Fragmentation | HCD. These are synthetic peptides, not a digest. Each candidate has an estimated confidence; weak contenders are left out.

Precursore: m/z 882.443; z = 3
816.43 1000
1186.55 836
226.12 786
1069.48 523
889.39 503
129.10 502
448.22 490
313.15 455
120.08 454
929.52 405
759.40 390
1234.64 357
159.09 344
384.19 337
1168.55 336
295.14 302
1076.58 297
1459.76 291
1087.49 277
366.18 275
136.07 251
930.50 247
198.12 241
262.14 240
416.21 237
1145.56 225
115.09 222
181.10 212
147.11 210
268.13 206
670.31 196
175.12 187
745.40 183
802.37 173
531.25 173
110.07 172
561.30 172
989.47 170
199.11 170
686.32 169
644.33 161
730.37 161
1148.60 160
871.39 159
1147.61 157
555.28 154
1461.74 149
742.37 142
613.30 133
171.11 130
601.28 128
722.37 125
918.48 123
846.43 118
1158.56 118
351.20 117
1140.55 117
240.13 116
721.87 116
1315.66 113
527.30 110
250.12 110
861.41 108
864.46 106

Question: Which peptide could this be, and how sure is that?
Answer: KLDDESNSPTVPQSAFLGPTLWDK, 99%

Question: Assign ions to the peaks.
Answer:
mz,ion
120.08,F immonium
129.10,y1-H2O
147.11,y1
159.09,W immonium
171.11,int. LG
181.10,int. PT-H2O
198.12,int. PQ-CO
199.11,int. PT
226.12,int. PQ
262.14,y2
295.14,int. PQS-H2O
313.15,int. PQS
384.19,int. PQSA
448.22,y3
531.25,int. PQSAF
561.30,y4
601.28,b5
613.30,int. PTLWD
644.33,y5-H2O
670.31,b6-H2O
721.87,y13-NH3 2+
722.37,y13-NH3 2+ iso1
730.37,y13 2+
742.37,y6-NH3
759.40,y6
802.37,b7
816.43,y7
871.39,b8-H2O
889.39,b8
929.52,y8
1069.48,b10-H2O
1076.58,y9
1087.49,b10
1147.61,y10
1148.60,y10 iso1
1158.56,a11
1168.55,b11-H2O
1186.55,b11
1234.64,y11
1459.76,y13

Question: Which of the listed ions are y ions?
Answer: y1, y2, y3, y4, y6, y7, y8, y9, y10, y11 and y13.

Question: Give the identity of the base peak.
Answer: The identity of the m/z 816.43 peak is y7: the last 7 residues (GPTLWDK), charge 1+.